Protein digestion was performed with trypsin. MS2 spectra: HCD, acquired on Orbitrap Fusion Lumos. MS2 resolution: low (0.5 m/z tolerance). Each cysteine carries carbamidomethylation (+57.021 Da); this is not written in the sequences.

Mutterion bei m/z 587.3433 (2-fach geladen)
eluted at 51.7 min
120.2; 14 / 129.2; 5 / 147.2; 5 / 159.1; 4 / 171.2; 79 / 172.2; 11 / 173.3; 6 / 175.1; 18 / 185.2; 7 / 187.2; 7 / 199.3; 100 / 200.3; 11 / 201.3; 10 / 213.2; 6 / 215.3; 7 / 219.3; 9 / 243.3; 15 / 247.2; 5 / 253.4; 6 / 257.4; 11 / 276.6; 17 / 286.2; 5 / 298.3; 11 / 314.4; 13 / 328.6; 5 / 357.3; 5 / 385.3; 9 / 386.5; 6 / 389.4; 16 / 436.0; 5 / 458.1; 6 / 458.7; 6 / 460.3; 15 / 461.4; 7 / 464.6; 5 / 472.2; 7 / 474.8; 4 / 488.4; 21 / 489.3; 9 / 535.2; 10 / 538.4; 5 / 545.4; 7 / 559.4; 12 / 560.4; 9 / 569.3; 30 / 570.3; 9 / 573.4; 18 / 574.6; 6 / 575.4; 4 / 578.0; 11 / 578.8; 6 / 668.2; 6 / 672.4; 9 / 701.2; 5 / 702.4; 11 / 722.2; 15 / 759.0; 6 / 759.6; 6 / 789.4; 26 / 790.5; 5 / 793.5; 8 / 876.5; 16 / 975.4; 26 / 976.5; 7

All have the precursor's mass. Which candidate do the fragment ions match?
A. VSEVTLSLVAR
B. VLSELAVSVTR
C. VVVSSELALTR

C, sequence VVVSSELALTR.

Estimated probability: 0.99
Annotated peaks:
171.2: a2
175.1: y1
199.3: b2
298.3: b3
357.3: a4
385.3: b4
389.4: y3
460.3: y4
461.4: y4 M+1
472.2: b5
488.4: y9^2
573.4: y5
574.6: y5 M+1
702.4: y6
789.4: y7
790.5: y7 M+1
876.5: y8
975.4: y9
976.5: y9 M+1